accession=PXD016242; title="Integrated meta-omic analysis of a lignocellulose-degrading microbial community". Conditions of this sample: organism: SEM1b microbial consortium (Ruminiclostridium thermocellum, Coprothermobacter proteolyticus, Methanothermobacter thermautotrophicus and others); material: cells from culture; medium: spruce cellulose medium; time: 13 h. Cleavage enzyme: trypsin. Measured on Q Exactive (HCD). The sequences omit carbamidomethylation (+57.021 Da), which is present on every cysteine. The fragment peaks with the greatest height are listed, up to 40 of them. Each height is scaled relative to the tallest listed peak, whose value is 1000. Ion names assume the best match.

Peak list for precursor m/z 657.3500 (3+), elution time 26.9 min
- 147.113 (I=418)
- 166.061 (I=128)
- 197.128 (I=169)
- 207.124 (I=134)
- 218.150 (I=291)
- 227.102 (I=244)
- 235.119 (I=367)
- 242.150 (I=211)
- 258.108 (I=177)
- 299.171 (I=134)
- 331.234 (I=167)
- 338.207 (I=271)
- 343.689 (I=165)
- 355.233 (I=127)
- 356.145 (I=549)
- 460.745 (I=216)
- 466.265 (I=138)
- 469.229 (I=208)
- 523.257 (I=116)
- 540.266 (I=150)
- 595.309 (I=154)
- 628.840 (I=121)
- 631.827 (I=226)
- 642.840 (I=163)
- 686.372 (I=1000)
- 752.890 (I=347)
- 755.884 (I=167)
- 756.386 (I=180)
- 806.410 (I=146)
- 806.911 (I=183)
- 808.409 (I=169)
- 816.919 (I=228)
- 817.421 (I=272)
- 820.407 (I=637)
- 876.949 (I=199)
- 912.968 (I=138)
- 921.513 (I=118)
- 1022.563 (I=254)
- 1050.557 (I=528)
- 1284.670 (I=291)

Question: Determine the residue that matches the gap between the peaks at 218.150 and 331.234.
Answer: For a gap of 113.084, the match is leucine or isoleucine (L/I), with residue mass 113.084.

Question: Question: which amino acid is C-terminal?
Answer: Lysine, symbol K.

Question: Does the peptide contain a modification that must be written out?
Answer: Reportable modification: yes; cyclisation to pyroglutamate on the N-terminus.

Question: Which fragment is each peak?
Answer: y1 +K at 147.113; y2 +A at 218.150; y3 +I at 331.234; y6 +PEE at 686.372; y6++ at 343.689; y8++ +PH at 460.745; y11++ +GRE at 631.827; y13++ +EL at 752.890; y14++ +Q at 816.919; b3 +[-17.0265]-QLL at 338.207; b4 +Q at 466.265; b5 +E at 595.309; b8 +LGR at 921.513; b9 +E at 1050.557; b11 +PH at 1284.670; b11++ at 642.840; b13++ +PE at 755.884; b14++ +E at 820.407; b15++ +I at 876.949; y7-NH3 at 806.410; y14-NH3++ at 808.409; a2 at 197.128; a9 at 1022.563; int. PH-CO at 207.124; int. EP at 227.102; int. PH at 235.119; int. LQ at 242.150; int. QE at 258.108; int. LLQ at 355.233; int. PEE at 356.145; int. PEEI at 469.229; int. PEEIA at 540.266; b13++ iso1 at 756.386; y14++ iso1 at 817.421

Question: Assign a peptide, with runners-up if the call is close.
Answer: [-17.0265]-QLLQELGREPHPEEIAK
Posterior probability: 99%

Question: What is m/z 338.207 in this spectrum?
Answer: Ion: b3. m/z: 338.207. Corresponds to the first 3 residues (QLL), charge 1+.

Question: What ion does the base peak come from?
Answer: m/z 686.372 represents y6, namely the last 6 residues (PEEIAK), charge 1+.

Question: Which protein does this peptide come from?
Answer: RNA polymerase sigma factor SigA (sigA, A3DDV0, Acetivibrio thermocellus), residues 215 to 231.

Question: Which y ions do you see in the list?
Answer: y1, y2, y3, y6, y8, y11, y13 and y14.